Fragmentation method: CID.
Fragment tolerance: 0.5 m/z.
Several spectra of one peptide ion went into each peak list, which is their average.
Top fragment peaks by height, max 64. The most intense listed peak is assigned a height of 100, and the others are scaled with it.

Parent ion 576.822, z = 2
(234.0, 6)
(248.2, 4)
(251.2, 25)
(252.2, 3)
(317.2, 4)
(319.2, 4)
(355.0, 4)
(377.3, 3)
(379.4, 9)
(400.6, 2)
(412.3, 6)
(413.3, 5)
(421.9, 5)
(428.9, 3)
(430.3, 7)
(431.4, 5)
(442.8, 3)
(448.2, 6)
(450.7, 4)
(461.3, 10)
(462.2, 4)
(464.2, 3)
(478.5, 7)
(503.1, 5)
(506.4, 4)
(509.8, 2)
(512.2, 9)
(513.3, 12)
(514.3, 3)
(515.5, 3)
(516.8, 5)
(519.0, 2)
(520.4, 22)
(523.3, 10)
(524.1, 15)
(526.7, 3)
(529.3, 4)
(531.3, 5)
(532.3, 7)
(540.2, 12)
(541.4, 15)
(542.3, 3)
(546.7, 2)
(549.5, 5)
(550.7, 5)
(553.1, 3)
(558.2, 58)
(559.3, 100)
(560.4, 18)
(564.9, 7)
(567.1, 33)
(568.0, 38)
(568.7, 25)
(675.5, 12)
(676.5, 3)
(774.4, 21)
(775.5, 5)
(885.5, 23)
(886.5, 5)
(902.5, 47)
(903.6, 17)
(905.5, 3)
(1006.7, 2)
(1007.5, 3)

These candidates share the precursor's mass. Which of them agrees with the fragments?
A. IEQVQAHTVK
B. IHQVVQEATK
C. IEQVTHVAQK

Candidate B, IHQVVQEATK.

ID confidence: 99%
Peaks accounted for: [(559.3, "b5-H2O or y5-NH3"), (902.5, "y8"), (568.0, "prec-H2O++"), (251.2, "b2"), (568.7, "prec-NH3++"), (885.5, "y8-NH3"), (520.4, "y9++"), (774.4, "y7"), (903.6, "y8 M+1"), (675.5, "y6"), (461.3, "b4-NH3"), (379.4, "b3"), (430.3, "y4-H2O"), (478.5, "b4"), (448.2, "y4"), (775.5, "y7 M+1"), (886.5, "y8-NH3 M+1"), (319.2, "y3"), (462.2, "b4-NH3 M+1"), (248.2, "y2"), (676.5, "y6 M+1"), (905.5, "b8"), (1006.7, "b9")]